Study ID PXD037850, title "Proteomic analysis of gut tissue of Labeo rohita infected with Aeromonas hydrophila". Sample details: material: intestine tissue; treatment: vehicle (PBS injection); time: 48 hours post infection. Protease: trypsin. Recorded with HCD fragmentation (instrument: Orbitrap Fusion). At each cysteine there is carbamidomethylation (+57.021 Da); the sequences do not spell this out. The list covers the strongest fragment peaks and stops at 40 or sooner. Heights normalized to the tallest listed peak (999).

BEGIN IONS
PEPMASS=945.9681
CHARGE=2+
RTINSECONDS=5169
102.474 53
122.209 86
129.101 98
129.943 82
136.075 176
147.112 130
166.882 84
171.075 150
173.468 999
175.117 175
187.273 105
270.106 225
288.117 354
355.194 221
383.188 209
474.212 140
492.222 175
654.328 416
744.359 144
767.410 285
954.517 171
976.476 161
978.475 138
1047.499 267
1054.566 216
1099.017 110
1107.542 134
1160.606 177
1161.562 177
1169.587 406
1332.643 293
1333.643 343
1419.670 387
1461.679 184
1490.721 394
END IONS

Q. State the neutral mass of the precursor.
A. Using (m/z − 1.00728) × 2, the mass is 1889.922 Da.

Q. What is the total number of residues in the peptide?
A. 17 residues in total.

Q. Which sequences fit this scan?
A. EGTIASYDTSVIGFQFR
Match probability: 99%

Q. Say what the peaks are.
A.
y1+	175.117
y5+	654.328
y6+	767.410
y9+	1054.566
y10+	1169.587
y11+	1332.643
y12+	1419.670
y13+	1490.721
b3+	288.117
b3-H2O+	270.106
b4-H2O+	383.188
imm Y	136.075
y11+ 13C	1333.643